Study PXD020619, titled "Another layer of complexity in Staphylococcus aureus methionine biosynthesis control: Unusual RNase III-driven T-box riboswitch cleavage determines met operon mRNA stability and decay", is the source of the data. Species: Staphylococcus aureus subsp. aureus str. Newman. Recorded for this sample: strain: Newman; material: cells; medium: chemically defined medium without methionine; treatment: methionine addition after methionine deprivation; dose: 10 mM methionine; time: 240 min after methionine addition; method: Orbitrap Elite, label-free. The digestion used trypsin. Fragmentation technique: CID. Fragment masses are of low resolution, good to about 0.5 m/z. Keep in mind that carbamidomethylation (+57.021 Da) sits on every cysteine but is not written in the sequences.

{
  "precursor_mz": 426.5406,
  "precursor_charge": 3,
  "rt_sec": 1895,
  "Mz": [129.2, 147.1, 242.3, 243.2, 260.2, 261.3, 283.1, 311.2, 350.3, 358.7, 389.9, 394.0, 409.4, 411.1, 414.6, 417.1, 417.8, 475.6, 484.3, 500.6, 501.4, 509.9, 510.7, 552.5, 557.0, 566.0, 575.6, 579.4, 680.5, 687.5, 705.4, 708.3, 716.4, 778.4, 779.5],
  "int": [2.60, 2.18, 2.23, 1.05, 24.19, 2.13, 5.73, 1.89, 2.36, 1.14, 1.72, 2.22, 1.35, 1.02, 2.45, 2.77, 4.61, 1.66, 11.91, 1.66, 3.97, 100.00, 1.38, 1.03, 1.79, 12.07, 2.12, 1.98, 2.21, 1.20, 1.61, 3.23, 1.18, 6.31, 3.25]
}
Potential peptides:
1. FYNHHGFDLK 99%
PTMs: none; Chemical formula: C61H80N16O15; Calculated monoisotopic mass: 1276.5989 Da; Mass error: +0.8 ppm; Bonds covered: 5 of 9; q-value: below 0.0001; From protein: Monofunctional glycosyltransferase (mgt, A6QI56); Species: Staphylococcus aureus; Neutral mass: 1276.600 Da; Order not fixed by the main ion series: N3-H4, H5-D8
Annotated peaks:
147.1,y1
260.2,y2
716.4,y6
484.3,y8(2+)
566.0,y9(2+)
509.9,b8(2+)
129.2,y1-H2O
242.3,y2-H2O
283.1,a2